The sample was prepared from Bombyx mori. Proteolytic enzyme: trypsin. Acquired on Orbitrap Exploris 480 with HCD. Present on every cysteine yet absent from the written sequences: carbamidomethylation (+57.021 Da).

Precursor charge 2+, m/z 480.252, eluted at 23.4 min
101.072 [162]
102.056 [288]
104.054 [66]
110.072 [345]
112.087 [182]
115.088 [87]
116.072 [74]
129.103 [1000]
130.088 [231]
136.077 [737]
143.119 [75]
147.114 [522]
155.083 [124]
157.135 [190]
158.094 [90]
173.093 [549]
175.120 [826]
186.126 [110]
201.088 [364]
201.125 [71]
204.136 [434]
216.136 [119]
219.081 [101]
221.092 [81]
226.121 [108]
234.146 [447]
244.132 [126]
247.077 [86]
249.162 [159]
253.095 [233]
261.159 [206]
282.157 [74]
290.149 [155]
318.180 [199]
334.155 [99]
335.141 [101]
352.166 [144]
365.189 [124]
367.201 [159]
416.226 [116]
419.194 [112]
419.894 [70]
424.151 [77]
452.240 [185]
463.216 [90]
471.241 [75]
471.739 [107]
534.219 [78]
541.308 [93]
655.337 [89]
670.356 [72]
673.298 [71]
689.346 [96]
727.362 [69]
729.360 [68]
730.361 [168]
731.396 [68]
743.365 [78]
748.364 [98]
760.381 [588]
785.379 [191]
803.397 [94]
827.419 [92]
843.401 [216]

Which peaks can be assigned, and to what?
Imm-E 102.056
Imm-R-17 112.087
a2 129.103
y1-17 158.094
y1 175.120
y2 290.149
y3 419.194
parent-18(2+) 471.241
parent-17(2+) 471.739
y4 534.219
b5 541.308
b6 670.356
y5-17 673.298
b7 785.379
y6 803.397
y7-17 843.401

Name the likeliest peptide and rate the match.
VGIRDEDR
Chance of being right: 98%

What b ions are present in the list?
b5, b6 and b7.

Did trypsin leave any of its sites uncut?
After R4; 1 in total.